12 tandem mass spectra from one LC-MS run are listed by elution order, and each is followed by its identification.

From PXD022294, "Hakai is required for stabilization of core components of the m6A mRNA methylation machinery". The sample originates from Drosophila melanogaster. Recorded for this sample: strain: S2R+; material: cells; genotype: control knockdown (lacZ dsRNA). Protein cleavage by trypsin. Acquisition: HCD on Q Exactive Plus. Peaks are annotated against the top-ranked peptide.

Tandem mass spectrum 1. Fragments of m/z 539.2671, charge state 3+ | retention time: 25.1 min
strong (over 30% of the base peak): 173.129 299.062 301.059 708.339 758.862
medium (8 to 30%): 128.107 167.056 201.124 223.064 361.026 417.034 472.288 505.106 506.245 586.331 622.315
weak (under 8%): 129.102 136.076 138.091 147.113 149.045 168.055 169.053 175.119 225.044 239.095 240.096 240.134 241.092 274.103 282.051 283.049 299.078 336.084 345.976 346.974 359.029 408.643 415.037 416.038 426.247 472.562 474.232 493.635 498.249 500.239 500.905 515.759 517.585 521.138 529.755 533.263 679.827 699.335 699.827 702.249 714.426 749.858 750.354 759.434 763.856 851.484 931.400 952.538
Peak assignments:
175.119 y1
472.288 y4
586.331 y5
714.426 y6
851.484 y7
426.247 y7++
952.538 y8
622.315 y10++
679.827 y11++
708.339 y12++
472.562 y12+++
758.862 y13++
506.245 y13+++
201.124 b2
699.335 y12-H2O++
699.827 y12-NH3++
749.858 y13-H2O++
750.354 y13-NH3++
240.134 b3-H2O
173.129 a2
533.263 prec-H2O+++
274.103 int TGD
336.084 int GDM[Dioxidation]
Peptide matches:
1) VTGDM[Dioxidation]QTHKNPSLR (confidence 90%)

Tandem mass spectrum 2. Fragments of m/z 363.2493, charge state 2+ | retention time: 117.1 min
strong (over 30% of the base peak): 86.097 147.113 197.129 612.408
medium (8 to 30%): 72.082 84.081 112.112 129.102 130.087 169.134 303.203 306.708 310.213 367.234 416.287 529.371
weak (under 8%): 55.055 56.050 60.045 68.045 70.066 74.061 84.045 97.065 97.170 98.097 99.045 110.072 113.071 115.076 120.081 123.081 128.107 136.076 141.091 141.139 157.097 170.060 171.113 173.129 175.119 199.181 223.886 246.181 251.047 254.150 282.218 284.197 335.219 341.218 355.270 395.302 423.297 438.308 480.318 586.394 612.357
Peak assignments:
147.113 y1
246.181 y2
303.203 y3
416.287 y4
529.371 y5
586.394 y6
197.129 b2
310.213 b3
423.297 b4
480.318 b5
129.102 y1-H2O
130.087 y1-NH3
112.112 a1
169.134 a2
282.218 a3
395.302 a4
157.097 int GV
171.113 int GL
284.197 int GLI
341.218 int GLIG
72.082 immonium V
84.081 immonium K-NH3
86.097 immonium L/I
Peptide matches:
1) [Delta:H(2)C(2)]-LGLIGVK (confidence 85%)

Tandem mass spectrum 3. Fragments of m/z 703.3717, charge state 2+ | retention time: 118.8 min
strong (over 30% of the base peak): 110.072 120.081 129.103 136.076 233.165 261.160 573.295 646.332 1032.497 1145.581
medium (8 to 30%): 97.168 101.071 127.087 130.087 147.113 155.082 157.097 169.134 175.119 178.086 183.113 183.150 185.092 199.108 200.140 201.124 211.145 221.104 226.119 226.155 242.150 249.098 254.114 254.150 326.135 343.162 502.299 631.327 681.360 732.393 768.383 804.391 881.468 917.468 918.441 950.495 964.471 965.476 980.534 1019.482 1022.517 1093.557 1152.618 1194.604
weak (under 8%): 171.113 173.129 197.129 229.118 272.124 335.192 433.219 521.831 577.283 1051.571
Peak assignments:
147.113 y1
502.299 y4
732.393 y6
917.468 y8
1032.497 y9
573.295 y10++
261.160 b2
1145.581 b10
129.103 y1-H2O
130.087 y1-NH3
233.165 a2
101.071 immonium Q
120.081 immonium F
Peptide matches:
1) LFLN[Deamidated]GQTELQNK (confidence 98%)

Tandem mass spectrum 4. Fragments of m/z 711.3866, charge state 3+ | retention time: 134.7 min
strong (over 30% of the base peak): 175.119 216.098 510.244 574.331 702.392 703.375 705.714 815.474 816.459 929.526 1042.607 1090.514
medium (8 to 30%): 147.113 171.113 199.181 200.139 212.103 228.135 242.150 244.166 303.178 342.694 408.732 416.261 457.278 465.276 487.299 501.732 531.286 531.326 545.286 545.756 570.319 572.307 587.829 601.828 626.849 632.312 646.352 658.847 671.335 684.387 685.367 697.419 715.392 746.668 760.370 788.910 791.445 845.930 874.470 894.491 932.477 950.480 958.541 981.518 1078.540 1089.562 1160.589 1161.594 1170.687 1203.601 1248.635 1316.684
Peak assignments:
175.119 y1
531.326 y4
646.352 y5
703.375 y6
816.459 y7
408.732 y7++
465.276 y8++
1170.687 y11
874.470 y16++
981.518 y18++
171.113 b1
671.335 b6
510.244 b9++
1090.514 b10
545.756 b10++
1203.601 b11
1316.684 b12
658.847 b12++
715.392 b13++
685.367 y6-H2O
501.732 b9-NH3++
705.714 prec-NH3+++
242.150 int GAL
Peptide matches:
1) [Acetyl]-KDVSAQYQGALLLGDVKER (confidence 90%)
Further peaks fit a co-eluting peptide: SQKLDKM[Oxidation]ELLNLQSALQR, charge 3, m/z 711.06; its peaks: b2 216.098, y2 303.178, y3 416.261, b4 457.278, y4 487.299, b5 572.307, y5 574.331, y6 702.392, y7 815.474, y9 1042.607, b9 1089.562

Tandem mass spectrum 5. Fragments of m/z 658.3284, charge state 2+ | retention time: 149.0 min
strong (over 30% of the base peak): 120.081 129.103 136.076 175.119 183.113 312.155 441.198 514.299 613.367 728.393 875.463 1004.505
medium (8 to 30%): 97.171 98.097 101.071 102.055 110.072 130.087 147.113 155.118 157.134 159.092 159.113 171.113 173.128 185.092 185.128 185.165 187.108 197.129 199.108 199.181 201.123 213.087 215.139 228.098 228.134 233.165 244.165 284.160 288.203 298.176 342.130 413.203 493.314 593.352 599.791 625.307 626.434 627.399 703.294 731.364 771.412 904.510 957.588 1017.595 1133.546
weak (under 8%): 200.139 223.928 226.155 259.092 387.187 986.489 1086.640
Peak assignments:
175.119 y1
514.299 y4
613.367 y5
728.393 y6
875.463 y7
1004.505 y8
1133.546 y9
183.113 b2
312.155 b3
441.198 b4
703.294 b6
986.489 y8-H2O
98.097 a1
155.118 a2
284.160 a3
413.203 a4
197.129 int VP
259.092 int EE
102.055 immonium E
120.081 immonium F
Peptide matches:
1) [Delta:H(2)C(2)]-VGEEFDVPLER (confidence 90%)

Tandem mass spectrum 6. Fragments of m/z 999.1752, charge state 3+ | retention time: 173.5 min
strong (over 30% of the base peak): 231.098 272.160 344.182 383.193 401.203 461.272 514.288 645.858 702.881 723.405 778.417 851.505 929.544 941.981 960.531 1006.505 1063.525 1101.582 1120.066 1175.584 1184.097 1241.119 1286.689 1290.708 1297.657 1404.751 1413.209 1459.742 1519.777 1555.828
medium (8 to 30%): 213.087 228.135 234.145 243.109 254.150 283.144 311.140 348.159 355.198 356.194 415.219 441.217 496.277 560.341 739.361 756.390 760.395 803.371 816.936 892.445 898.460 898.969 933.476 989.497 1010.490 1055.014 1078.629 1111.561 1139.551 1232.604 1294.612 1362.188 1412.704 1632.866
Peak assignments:
234.145 y2
461.272 y4
560.341 y5
723.405 y6
851.505 y7
1078.629 y9
1290.708 y11
645.858 y11++
1404.751 y12
702.881 y12++
1519.777 y13
760.395 y13++
1632.866 y14
816.936 y14++
898.460 y15++
941.981 y16++
1006.505 y17++
1063.525 y18++
1120.066 y19++
1184.097 y20++
1241.119 y21++
1297.657 y22++
1362.188 y23++
1412.704 y24++
272.160 b3
401.203 b4
514.288 b5
756.390 b7
933.476 y16-NH3++
1055.014 y18-NH3++
1111.561 y19-NH3++
1175.584 y20-NH3++
1232.604 y21-NH3++
254.150 b3-H2O
383.193 b4-H2O
496.277 b5-H2O
739.361 b7-NH3
213.087 int PD
228.135 int LN
231.098 int TE
243.109 int NQ
344.182 int TEL
356.194 int LNQ
898.969 y15++ iso1
1413.209 y24++ iso1
Peptide matches:
1) AVTELNQLNESYIDNPDNIKYVNLSK at M+1 (confidence 99%)

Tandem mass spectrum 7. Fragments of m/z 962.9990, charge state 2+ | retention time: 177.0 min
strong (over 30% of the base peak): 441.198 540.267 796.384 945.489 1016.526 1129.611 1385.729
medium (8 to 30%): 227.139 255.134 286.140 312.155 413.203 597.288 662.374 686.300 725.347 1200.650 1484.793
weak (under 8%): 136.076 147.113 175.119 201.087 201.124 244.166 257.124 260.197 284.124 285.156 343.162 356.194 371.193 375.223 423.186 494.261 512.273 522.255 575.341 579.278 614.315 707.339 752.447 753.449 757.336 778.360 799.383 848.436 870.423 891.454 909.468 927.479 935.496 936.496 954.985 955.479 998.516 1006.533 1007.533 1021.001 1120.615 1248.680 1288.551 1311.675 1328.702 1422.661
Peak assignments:
147.113 y1
260.197 y2
375.223 y3
575.341 y5
662.374 y6
848.436 y8
945.489 y9
1016.526 y10
1129.611 y11
1200.650 y12
1328.702 y13
1385.729 y14
1484.793 y15
255.134 b2
312.155 b3
441.198 b4
540.267 b5
597.288 b6
725.347 b7
796.384 b8
909.468 b9
927.479 y9-H2O
998.516 y10-H2O
1311.675 y13-NH3
423.186 b4-H2O
522.255 b5-H2O
579.278 b6-H2O
707.339 b7-H2O
891.454 b9-H2O
227.139 a2
413.203 a4
512.273 a5
201.124 int SI
257.124 int GQA
284.124 int PGE
285.156 int VGQ
286.140 int GEV
343.162 int GEVG
356.194 int VGQA
Peptide matches:
1) [Delta:H(2)C(2)]-DLGEVGQAIAPGESSIDLK (confidence 85%)

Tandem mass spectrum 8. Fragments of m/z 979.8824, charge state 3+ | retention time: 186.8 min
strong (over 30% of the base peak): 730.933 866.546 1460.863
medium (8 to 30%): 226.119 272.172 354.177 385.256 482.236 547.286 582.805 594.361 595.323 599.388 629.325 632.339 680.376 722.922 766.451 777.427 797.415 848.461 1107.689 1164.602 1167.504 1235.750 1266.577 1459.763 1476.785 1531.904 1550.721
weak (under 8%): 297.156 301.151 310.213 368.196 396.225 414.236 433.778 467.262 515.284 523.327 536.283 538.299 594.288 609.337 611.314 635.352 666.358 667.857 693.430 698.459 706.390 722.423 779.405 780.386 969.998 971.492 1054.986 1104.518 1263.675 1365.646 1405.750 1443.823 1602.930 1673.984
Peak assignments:
272.172 y2
385.256 y3
599.388 y5
698.459 y6
866.546 y8
433.778 y8++
1107.689 y10
1235.750 y11
1460.863 y13
730.933 y13++
1531.904 y14
766.451 y14++
1602.930 y15
1673.984 y16
301.151 b3
414.236 b4
515.284 b5
629.325 b6
797.415 b8
1164.602 b12
1263.675 b13
1405.750 b15
1476.785 b16
1443.823 y13-NH3
722.423 y13-NH3++
396.225 b4-H2O
611.314 b6-H2O
779.405 b8-H2O
780.386 b8-NH3
1459.763 b16-NH3
226.119 int PQ
297.156 int APQ
354.177 int PQQ
368.196 int APQA
467.262 int QQLP
482.236 int PQQQ
536.283 int PAPQAA
538.299 int PQAAVA
595.323 int PQQQL
722.922 y13-NH3++ iso1
Peptide matches:
1) AQTLTNPAPQAAVAAAPQQQLPAVTILPR at M+1 (confidence 99%)

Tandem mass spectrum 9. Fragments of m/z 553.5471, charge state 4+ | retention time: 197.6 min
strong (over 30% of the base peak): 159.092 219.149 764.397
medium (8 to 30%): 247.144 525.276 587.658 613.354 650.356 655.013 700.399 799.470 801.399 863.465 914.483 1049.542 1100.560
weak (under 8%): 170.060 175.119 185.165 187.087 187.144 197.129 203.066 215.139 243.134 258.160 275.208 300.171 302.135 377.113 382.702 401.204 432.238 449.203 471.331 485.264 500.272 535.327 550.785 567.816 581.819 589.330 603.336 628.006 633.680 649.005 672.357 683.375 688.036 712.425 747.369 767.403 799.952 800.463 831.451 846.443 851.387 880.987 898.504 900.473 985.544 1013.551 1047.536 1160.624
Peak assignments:
275.208 y2
535.327 y4
650.356 y5
764.397 y6
382.702 y6++
863.465 y7
432.238 y7++
1049.542 y8
525.276 y8++
581.819 y9++
767.403 y12++
831.451 y13++
880.987 y14++
587.658 y14+++
655.013 y16+++
688.036 y17+++
247.144 b2
449.203 b4
1047.536 b9
1160.624 b10
471.331 y4-CH4SO
700.399 y6-CH4SO
747.369 y6-NH3
799.470 y7-CH4SO
846.443 y7-NH3
985.544 y8-CH4SO
219.149 a2
203.066 int SD
215.139 int EL-CO
243.134 int EL
300.171 int LW
302.135 int VSD
377.113 int NDM[Oxidation]
401.204 int VSDV
485.264 int ELEL
500.272 int KELE
159.092 immonium W
Peptide matches:
1) FVSDVKELELWVNDM[Oxidation]IKK at M+2 (confidence 99%)

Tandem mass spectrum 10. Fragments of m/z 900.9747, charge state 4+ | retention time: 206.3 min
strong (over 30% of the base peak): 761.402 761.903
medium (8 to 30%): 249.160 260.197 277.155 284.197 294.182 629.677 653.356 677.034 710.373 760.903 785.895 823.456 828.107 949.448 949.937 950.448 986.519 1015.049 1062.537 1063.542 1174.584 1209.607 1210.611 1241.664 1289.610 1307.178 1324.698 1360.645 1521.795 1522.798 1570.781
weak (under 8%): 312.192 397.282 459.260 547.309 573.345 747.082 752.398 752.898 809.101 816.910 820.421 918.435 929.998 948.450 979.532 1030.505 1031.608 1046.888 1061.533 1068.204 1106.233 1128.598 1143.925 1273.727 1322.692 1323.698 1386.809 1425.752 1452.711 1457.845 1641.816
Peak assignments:
260.197 y2
547.309 y5
710.373 y6
823.456 y7
986.519 y8
1174.584 y10
1289.610 y11
1360.645 y12
1570.781 y14
785.895 y14++
1641.816 y15
1030.505 y28+++
1068.204 y29+++
284.197 b3
397.282 b4
629.677 b17+++
979.532 b18++
653.356 b18+++
1015.049 b19++
677.034 b19+++
747.082 b21+++
809.101 b23+++
1241.664 b24++
828.107 b24+++
1307.178 b25++
Peptide matches:
1) GILLLDASNKVHVYPEHAAPLADGMYLYTADLK at M+2 (confidence 90%)

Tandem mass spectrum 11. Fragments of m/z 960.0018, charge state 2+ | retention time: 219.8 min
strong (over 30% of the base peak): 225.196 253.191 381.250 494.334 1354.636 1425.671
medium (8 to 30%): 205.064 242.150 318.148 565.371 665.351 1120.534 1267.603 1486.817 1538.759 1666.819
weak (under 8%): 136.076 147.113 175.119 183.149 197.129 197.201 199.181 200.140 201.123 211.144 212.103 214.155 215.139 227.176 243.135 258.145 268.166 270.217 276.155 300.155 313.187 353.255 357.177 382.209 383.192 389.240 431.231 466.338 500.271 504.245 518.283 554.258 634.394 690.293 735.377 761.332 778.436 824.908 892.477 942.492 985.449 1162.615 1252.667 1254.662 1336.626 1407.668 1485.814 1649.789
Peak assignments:
147.113 y1
276.155 y2
389.240 y3
518.283 y4
665.351 y5
778.436 y6
892.477 y7
1120.534 y8
1267.603 y9
1354.636 y10
1425.671 y11
1538.759 y12
1666.819 y13
253.191 b2
381.250 b3
494.334 b4
565.371 b5
1254.662 b10
258.145 y2-H2O
500.271 y4-H2O
1336.626 y10-H2O
1407.668 y11-H2O
1649.789 y13-NH3
824.908 y13-H2O++
634.394 b6-H2O
225.196 a2
353.255 a3
466.338 a4
214.155 int LQ-CO
215.139 int EL-CO
242.150 int LQ
243.135 int EL
313.187 int QLA
504.245 int NIFE
Peptide matches:
1) [Delta:H(2)C(2)]-LLQLASFC[Nethylmaleimide]NIFELEK (confidence 90%)

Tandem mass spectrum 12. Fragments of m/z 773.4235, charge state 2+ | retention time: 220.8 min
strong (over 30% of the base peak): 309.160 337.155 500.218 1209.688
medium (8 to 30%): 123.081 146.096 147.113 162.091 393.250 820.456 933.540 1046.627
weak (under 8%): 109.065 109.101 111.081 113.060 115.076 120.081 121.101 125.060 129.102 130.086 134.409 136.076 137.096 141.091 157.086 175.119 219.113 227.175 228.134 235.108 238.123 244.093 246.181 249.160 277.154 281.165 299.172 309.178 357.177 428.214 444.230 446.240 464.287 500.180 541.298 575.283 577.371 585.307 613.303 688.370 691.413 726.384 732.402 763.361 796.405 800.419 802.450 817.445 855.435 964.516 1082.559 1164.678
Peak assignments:
147.113 y1
246.181 y2
393.250 y3
464.287 y4
577.371 y5
691.413 y6
820.456 y7
933.540 y8
1046.627 y9
1209.688 y10
337.155 b2
500.218 b3
613.303 b4
726.384 b5
855.435 b6
1082.559 b8
129.102 y1-H2O
130.086 y1-NH3
802.450 y7-H2O
162.091 a1
309.160 a2
585.307 a4
219.113 int AF
227.175 int LL
228.134 int NL
244.093 int EN
249.160 int YL-CO
277.154 int YL
299.172 int NLA
357.177 int LEN
428.214 int ENLA
446.240 int NLAF
120.081 immonium F
136.076 immonium Y
Peptide matches:
1) [Delta:H(2)C(2)]-YFYLLENLAFVK (confidence 85%)